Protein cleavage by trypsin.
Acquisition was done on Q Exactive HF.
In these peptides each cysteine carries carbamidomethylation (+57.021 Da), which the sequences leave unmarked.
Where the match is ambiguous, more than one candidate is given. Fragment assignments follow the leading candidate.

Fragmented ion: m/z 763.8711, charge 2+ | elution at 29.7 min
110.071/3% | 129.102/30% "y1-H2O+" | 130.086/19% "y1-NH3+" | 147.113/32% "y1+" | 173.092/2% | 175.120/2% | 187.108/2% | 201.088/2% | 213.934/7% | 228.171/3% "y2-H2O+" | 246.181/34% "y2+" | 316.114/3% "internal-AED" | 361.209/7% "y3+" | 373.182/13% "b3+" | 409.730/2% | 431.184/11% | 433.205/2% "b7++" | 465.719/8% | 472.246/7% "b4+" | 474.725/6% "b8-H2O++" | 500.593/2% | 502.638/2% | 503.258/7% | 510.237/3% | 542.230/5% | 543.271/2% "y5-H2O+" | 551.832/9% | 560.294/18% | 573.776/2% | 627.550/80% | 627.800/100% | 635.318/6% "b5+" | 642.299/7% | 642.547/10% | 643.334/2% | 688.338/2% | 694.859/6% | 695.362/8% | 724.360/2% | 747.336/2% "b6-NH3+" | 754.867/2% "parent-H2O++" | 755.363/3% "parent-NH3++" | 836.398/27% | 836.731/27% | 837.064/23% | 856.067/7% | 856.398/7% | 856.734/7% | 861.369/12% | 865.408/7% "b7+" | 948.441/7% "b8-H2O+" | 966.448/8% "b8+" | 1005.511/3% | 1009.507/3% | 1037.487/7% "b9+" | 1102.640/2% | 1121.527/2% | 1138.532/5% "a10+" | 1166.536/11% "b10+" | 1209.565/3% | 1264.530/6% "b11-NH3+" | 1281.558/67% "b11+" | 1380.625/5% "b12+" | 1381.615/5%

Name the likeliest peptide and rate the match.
{"RTDVYETTAEDVK": "99%"}

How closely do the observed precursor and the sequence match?
The m/z calculates to 763.8703, so the error is +1.1 ppm.

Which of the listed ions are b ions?
b3, b4, b5, b7, b8, b9, b10, b11 and b12.

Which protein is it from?
Transglutaminase-like domain-containing protein (DPMN_092278, A0A9D4L232), residues 550 to 562 (other genes whose proteins hold it: 2).

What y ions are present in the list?
y1, y2 and y3.